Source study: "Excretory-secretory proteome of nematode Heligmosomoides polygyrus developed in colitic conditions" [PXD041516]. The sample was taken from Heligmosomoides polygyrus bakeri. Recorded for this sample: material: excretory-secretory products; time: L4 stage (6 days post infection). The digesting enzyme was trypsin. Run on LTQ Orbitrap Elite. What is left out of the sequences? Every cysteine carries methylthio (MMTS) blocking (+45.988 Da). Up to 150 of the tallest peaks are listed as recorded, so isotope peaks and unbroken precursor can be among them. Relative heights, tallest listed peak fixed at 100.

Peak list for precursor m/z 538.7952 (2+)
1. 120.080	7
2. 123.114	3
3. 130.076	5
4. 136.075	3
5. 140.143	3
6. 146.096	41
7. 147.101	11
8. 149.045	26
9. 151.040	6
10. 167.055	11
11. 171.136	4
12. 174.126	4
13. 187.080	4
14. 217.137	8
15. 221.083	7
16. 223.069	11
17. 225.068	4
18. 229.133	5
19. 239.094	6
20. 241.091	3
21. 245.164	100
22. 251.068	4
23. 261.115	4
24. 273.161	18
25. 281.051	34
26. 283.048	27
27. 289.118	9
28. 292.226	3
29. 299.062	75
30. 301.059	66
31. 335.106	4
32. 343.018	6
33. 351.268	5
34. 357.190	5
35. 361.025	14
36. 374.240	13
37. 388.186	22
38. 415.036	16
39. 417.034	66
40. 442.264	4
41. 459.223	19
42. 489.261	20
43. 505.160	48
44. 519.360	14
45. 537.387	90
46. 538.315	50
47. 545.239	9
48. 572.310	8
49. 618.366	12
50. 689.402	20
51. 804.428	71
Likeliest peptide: [Delta:H(2)C(2)]-VFDAIMNIK
Posterior probability: 85%
Mods: an acetaldehyde adduct on the N-terminus; Explained intensity: 28%; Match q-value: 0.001; Organism: Heligmosomoides polygyrus; Observed mass: 1075.576 Da
Assignments: immonium F = 120.080; a2 = 245.164; b2 = 273.161; y3 = 374.240; b3 = 388.186; b4 = 459.223; b5 = 572.310; y5 = 618.366; y6 = 689.402; y7 = 804.428